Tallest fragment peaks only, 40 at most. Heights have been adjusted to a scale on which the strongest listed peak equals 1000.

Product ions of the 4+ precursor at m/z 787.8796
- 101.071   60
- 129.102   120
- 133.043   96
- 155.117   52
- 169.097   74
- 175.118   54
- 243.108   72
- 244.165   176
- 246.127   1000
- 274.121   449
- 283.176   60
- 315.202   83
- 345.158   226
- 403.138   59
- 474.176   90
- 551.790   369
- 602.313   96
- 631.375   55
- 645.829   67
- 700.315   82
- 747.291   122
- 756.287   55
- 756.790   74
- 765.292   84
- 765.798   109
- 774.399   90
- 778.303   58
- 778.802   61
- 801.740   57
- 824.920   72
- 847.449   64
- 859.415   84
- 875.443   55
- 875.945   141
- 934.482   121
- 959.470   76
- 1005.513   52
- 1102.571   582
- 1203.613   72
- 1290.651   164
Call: C[+57.0215]IAC[+57.0215]QNPGKQNQTTSAVSTPASSETSKAPK (confident)
Elemental formula: C127H214N40O49S2 | Theoretical neutral mass: 3147.4925 Da | Mass error: -1.0 ppm | Backbone bonds with an ion: 15 of 29 | From protein: E3 SUMO-protein ligase RanBP2 (RANBP2, P49792) | Species: Homo sapiens | Stretches of unproven order: C1-I2, C4-N6, P7-Q12, S15-V17, S23-E24, T25-K27, P29-K30
Peak labels: 101.071 = immonium Q, 129.102 = y(1)-H2O, 133.043 = a(1), 169.097 = PA internal, 243.108 = QN internal, 244.165 = y(2), 246.127 = a(2), 274.121 = b(2), 283.176 = PGK internal, 315.202 = y(3), 345.158 = b(3), 403.138 = C[+57.0215]QN internal, 474.176 = AC[+57.0215]QN internal, 551.790 = y(11)^2+, 602.313 = y(12)^2+, 631.375 = y(6), 645.829 = y(13)^2+, 700.315 = b(12)^2+, 747.291 = b(6), 774.399 = y(16)^2+, 824.920 = y(17)^2+, 847.449 = y(8), 875.443 = y(18)^2+, 934.482 = y(9), 1005.513 = y(10), 1102.571 = y(11), 1203.613 = y(12), 1290.651 = y(13)

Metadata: Species of origin: Homo sapiens. Experimental condition: method: strong cation exchange fractionation; extract: strong cation exchange peptide fraction; fraction: SCX fraction X. Digested with trypsin. Fragmentation | HCD.